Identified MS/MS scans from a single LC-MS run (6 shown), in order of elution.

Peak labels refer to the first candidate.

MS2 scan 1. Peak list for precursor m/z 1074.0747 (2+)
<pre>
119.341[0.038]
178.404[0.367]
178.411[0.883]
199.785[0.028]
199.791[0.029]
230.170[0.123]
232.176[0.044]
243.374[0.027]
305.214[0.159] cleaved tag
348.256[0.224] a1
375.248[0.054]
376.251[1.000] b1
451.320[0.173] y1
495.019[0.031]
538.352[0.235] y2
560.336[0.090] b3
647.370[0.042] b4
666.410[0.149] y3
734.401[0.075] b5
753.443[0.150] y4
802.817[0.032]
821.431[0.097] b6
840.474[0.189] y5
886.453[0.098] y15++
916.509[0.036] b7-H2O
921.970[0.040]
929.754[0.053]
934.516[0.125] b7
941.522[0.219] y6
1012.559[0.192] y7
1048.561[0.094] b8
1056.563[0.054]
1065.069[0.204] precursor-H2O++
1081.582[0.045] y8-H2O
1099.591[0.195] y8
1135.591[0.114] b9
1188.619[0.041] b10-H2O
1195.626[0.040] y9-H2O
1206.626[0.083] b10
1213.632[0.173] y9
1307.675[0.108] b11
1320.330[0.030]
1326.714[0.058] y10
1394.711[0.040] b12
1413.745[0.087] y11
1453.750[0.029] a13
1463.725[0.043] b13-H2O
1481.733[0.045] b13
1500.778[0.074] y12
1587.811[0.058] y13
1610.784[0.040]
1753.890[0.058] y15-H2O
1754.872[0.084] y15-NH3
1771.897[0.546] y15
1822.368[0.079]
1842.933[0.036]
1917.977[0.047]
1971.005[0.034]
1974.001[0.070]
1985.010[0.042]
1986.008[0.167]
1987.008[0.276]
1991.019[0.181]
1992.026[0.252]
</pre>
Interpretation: (+304.21)-APSSSSLNSATSSQSK(+304.21)
Conf.: 0.99
Other possibilities: none
Bonds covered: 14 of 15 | Neutral mass: 2146.135 Da

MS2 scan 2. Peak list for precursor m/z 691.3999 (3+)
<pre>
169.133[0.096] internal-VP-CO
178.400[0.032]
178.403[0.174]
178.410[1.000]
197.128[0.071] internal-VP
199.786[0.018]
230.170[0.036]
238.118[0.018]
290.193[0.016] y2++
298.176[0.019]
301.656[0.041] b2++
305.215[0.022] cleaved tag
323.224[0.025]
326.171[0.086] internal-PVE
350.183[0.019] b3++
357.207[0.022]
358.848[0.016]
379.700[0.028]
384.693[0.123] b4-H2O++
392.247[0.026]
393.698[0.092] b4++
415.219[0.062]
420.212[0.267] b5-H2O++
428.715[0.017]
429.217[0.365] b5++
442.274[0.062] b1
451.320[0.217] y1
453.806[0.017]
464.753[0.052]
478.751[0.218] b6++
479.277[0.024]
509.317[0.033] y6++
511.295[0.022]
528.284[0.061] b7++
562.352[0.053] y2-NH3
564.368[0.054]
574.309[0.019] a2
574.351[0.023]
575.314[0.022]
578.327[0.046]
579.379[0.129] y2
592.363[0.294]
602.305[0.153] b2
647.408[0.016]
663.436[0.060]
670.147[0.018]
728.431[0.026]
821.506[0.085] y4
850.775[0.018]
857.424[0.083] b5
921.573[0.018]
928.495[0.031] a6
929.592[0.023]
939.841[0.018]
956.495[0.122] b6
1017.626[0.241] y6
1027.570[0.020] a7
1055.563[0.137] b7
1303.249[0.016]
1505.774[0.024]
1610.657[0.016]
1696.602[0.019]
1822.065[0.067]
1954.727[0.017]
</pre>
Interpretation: (+304.21)-HC(+57.02)PSAVVPVELQK(+304.21)
Conf.: 0.99
Other possibilities: none
Bonds covered: 10 of 12 | Neutral mass: 2071.178 Da

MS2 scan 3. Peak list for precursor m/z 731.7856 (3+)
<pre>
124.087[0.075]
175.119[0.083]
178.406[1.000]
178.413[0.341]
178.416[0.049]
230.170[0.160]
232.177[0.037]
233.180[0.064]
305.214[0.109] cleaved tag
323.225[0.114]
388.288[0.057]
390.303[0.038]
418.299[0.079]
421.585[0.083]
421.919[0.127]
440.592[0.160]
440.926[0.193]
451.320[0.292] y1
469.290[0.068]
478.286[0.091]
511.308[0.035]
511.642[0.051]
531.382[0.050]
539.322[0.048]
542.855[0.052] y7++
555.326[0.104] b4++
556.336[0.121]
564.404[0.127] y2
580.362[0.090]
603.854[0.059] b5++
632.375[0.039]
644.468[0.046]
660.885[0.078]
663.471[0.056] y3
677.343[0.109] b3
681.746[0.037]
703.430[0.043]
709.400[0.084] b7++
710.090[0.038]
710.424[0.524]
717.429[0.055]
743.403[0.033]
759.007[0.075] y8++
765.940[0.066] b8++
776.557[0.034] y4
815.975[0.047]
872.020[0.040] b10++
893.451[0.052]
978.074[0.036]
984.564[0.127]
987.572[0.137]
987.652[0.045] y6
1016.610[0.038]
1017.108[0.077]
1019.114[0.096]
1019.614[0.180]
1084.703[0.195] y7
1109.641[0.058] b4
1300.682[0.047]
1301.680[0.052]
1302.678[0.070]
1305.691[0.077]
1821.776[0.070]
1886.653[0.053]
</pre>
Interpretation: (+304.21)-EQDK(+304.21)PPNLVLK(+304.21)
Conf.: 0.99
Other possibilities: none
Bonds covered: 7 of 10 | Neutral mass: 2192.335 Da

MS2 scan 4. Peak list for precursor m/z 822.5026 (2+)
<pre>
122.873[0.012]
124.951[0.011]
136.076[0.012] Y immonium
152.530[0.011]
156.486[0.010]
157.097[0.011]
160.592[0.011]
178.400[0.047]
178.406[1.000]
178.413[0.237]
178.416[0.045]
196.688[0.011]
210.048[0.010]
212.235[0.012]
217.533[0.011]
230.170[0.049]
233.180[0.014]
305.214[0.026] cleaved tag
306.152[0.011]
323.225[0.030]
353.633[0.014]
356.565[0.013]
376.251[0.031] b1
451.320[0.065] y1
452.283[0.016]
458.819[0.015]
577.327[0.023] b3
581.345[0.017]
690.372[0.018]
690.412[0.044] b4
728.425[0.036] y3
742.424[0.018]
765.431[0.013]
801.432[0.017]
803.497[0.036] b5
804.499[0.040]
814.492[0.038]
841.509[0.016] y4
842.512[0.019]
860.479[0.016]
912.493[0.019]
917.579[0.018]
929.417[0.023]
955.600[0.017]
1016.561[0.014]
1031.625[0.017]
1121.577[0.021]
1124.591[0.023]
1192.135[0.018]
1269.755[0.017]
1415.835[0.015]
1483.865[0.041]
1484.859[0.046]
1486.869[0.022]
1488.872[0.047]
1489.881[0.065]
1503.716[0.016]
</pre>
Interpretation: (+304.21)-ASNLLLNYK(+304.21)
Conf.: 0.90
Other possibilities: none
Bonds covered: 6 of 8 | Neutral mass: 1642.991 Da

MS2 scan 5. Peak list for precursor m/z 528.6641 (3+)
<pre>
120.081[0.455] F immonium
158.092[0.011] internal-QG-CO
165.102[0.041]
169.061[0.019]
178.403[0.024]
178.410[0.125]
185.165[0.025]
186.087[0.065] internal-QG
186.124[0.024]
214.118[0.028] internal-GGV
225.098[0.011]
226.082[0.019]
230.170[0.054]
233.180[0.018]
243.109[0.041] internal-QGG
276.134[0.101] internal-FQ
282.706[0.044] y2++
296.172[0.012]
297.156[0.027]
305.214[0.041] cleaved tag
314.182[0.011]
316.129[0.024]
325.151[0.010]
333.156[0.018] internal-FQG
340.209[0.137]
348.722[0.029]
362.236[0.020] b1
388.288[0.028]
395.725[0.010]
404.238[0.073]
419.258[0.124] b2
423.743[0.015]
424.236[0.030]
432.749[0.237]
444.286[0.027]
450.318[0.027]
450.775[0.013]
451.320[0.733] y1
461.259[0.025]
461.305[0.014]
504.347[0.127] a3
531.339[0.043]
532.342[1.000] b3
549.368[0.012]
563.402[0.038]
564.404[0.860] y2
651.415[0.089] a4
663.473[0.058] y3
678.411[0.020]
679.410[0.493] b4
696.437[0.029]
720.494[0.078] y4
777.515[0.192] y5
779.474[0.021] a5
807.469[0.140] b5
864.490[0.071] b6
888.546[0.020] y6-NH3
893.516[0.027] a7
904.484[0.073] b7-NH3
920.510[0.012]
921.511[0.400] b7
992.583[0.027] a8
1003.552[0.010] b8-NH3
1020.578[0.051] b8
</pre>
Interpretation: (+304.21)-GGLFQGGVLK(+304.21)
Conf.: 0.99
Other possibilities: none
Bonds covered: 9 of 9 | Neutral mass: 1582.970 Da

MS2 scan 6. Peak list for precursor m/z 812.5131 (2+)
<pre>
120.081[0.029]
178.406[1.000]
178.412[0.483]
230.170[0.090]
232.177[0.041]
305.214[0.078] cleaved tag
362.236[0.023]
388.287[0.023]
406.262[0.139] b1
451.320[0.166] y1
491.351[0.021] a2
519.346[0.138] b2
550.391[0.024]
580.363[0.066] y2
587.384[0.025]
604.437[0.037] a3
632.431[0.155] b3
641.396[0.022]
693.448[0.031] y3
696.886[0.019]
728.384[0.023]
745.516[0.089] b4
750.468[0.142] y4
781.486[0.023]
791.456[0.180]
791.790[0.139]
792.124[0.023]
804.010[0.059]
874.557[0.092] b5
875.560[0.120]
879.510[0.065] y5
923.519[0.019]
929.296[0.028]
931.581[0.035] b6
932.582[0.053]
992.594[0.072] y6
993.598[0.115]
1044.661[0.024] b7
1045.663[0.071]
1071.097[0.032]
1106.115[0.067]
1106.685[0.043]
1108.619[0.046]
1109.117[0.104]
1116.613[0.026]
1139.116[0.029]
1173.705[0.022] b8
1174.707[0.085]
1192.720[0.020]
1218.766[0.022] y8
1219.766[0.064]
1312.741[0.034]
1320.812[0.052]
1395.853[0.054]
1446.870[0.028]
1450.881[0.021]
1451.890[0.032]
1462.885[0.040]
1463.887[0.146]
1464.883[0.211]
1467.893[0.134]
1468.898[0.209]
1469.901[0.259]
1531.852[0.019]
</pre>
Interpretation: (+304.21)-TLILEGLEK(+304.21)
Conf.: 0.99
Other possibilities: none
Bonds covered: 8 of 8 | Neutral mass: 1623.012 Da

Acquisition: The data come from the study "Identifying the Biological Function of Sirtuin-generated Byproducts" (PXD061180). In terms of species, the sample is from Homo sapiens. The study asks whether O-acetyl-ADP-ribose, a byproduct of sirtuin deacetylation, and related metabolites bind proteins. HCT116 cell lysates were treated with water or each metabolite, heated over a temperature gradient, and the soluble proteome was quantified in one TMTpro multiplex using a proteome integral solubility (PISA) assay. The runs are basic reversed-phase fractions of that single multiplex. Sample conditions: strain: HCT116; material: cell lysate; extract: soluble fraction after 48-58 °C heat gradient; multiplexed treatments: water control, O-acetyl-ADP-ribose, ADP-ribose, nicotinamide, NAD, AMP (1 mM each). Digestion: trypsin. Mass spectrometer: Orbitrap Fusion Lumos. Fragmentation method: HCD.